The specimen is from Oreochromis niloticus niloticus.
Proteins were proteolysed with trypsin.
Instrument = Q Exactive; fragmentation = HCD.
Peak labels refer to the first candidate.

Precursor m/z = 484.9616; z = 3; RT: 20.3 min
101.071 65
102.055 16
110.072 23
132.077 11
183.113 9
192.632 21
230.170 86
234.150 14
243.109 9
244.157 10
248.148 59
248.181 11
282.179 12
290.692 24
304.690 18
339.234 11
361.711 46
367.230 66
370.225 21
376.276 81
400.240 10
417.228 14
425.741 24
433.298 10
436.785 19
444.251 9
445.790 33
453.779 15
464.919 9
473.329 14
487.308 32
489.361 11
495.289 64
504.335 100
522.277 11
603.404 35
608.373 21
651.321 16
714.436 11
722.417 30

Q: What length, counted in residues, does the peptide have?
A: Peptide length = 8 residues.

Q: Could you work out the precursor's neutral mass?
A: 1451.863 Da, where the mass equals 3 times (m/z − 1.00728).

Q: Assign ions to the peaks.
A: imm. Q = 101.07, imm. H = 110.07, cleaved tag = 230.17, internal NQ = 243.11, y2-NH3++ = 244.16, b2++ = 248.15, b3++ = 304.69, a1+ = 339.23, b4++ = 361.71, b1+ = 367.23, y1+ = 376.28, b5-NH3++ = 417.23, b5++ = 425.74, y2-NH3+ = 487.31, b2+ = 495.29, y2+ = 504.34, y3+ = 603.40, b3+ = 608.37, y4-NH3+ = 714.44, b4+ = 722.42

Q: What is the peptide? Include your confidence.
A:
#1 (tmt)-HQLNQVQK(tmt)	firm, 99%

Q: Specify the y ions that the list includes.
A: y1, y2 and y3.

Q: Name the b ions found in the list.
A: b1, b2, b3, b4 and b5.